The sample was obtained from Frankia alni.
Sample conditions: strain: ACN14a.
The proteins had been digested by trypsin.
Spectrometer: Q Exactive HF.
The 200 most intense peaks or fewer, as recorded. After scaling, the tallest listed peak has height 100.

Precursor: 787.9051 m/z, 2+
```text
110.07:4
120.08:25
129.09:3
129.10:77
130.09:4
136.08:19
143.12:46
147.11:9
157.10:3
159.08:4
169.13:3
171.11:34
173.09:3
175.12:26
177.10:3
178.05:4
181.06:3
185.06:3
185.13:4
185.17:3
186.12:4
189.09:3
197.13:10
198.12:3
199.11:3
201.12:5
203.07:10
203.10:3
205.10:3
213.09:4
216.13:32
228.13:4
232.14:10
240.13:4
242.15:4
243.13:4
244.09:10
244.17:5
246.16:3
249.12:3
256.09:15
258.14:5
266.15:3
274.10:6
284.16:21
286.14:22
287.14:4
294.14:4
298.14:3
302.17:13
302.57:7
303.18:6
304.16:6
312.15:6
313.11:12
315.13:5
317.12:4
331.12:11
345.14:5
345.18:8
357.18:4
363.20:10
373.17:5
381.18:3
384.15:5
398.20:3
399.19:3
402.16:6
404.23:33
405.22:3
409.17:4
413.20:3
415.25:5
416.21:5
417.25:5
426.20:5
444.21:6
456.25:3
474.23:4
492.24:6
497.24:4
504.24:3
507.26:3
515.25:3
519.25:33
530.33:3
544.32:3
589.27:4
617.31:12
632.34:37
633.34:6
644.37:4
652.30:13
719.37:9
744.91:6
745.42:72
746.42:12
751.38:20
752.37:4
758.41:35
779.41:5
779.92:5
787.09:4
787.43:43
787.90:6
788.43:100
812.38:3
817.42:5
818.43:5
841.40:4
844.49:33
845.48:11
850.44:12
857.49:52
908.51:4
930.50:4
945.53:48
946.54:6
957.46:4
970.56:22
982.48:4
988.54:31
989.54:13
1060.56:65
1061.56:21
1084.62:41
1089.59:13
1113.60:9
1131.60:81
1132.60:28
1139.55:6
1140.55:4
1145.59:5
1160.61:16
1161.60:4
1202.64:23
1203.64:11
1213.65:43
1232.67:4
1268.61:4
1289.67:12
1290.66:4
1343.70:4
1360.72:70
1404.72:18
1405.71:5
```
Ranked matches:
* GIDSAADTVLIDTAGR: 0.99
PTMs: none; Elemental formula: C65H111N19O26; Error: +0.6 ppm; Intensity explained: 41%; Cleavages seen: 13 of 15; Protein match: Signal recognition particle receptor FtsY (ftsY, Q0RDN9); Position in protein: 298-313; Organism: Frankia alni; Observed mass: 1573.796 Da; Order not shown by the fragments: G1-I2, T13-A14
Fragment ions: 1131.60 is y11+ | 745.42 is y7+ | 1060.56 is y10+ | 945.53 is y9+ | 143.12 is a2+ | 632.34 is y6+ | 171.11 is b2+ | 519.25 is y5+ | 404.23 is y4+ | 844.49 is y8+ | 1132.60 is y11+ 13C | 175.12 is y1+ | 1202.64 is y12+ | 286.14 is b3+ | 1061.56 is y10+ 13C | 1404.72 is y14+ | 256.09 is internal-DSA-H2O | 1289.67 is y13+ | 746.42 is y7+ 13C | 1203.64 is y12+ 13C | 232.14 is y2+ | 203.07 is internal-DS | 1113.60 is y11-H2O+ | 633.34 is y6+ 13C | 946.54 is y9+ 13C | 274.10 is internal-DSA | 787.90 is precursor++ | 444.21 is b5+ | 426.20 is b5-H2O+ | 416.21 is a5+ | 258.14 is a3+ | 345.14 is internal-DSAA | 201.12 is internal-TV | 373.17 is b4+ | 497.24 is b6-H2O+ | 1290.66 is y13+ 13C | 159.08 is internal-SA | 173.09 is internal-TA | 812.38 is b9-H2O+ | 515.25 is b6+ | 185.06 is internal-DS-H2O